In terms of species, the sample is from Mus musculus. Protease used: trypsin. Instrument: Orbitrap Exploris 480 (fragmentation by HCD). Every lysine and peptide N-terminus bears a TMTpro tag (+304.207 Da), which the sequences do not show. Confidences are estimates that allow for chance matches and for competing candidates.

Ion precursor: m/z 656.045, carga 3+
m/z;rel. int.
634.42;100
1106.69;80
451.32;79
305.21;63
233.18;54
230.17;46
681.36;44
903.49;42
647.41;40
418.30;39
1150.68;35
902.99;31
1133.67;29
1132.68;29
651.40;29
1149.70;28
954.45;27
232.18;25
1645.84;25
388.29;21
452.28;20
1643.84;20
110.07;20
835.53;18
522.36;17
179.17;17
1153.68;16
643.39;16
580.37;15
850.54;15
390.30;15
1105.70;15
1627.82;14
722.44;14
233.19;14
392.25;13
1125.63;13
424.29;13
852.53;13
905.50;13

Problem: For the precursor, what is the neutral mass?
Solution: 1965.113 Da. Working: subtract the proton mass 1.00728 from the m/z, then multiply by 3.

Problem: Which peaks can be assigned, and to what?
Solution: tag ion = 305.21, a1 = 424.29, y1 = 451.32, b1 = 452.28, y6^2 = 643.39, b3 = 681.36, b6 = 954.45

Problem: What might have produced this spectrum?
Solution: FNDGTDEKK, firm